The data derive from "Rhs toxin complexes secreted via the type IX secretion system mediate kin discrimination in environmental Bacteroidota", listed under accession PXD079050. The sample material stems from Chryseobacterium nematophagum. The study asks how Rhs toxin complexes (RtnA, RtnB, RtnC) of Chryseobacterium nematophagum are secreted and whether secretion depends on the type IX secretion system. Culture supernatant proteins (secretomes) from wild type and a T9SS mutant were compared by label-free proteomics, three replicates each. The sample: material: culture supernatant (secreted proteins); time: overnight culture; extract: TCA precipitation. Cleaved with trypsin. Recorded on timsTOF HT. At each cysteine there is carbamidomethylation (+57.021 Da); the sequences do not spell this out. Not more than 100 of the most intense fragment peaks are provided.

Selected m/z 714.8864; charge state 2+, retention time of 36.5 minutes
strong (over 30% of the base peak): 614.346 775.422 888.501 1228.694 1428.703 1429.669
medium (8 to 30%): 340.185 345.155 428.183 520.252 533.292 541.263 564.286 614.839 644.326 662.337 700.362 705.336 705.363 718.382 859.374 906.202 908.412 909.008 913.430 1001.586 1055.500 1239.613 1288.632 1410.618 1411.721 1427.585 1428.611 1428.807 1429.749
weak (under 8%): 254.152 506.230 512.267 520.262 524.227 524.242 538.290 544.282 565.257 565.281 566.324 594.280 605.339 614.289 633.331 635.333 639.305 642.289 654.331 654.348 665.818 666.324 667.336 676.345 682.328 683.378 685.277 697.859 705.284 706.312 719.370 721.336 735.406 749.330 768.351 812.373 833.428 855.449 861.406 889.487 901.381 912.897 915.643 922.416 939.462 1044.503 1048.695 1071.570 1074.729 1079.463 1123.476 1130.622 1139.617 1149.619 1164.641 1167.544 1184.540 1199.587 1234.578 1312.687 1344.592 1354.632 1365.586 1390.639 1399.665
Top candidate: SNPELLIEPTSTK (very strong)
Chemical formula: C62H105N15O23 | Calculated monoisotopic mass: 1427.7508 Da | Mass error: +5.2 ppm | Explained intensity: 25% | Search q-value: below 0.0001 | Precursor neutral mass: 1427.758 Da
Explained peaks: internal-PEL = 340.185 | b4 = 428.183 | b5-NH3 = 524.242 | y5 = 533.292 | b5 = 541.263 | y11-H2O++ = 605.339 | y11++ = 614.346 | y6-H2O = 644.326 | b6 = 654.348 | y6 = 662.337 | y7 = 775.422 | y8 = 888.501 | y9 = 1001.586 | y10 = 1130.622